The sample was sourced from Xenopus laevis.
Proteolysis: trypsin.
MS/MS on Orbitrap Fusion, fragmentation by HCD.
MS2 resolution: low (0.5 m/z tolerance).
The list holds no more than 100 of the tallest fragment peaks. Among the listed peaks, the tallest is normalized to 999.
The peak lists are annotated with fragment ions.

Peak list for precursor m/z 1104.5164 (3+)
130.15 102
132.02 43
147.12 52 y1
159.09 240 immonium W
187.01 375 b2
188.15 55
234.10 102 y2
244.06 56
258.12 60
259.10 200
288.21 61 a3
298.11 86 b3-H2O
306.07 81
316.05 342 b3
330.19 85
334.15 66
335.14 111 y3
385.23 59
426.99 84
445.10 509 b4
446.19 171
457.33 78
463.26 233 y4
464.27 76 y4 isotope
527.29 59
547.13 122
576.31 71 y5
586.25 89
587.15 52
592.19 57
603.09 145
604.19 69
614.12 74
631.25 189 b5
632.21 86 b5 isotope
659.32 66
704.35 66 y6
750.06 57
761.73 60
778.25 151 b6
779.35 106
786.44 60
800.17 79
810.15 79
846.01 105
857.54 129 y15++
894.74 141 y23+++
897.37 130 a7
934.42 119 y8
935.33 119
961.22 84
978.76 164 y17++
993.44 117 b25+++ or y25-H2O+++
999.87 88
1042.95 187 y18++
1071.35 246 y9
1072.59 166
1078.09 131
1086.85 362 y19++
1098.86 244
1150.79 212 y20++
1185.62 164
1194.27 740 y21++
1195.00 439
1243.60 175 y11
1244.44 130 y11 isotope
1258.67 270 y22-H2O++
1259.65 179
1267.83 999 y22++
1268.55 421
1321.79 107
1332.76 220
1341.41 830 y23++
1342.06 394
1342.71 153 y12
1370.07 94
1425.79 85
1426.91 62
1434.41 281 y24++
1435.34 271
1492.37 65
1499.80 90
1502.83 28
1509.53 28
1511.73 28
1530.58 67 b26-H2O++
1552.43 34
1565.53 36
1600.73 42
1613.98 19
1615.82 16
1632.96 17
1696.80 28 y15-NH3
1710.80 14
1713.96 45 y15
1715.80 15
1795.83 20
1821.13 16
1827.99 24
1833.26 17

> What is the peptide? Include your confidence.
- DAEEWFFSQSEELNKEVATHTEQIQTSK	very high

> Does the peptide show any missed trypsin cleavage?
1, namely after K15.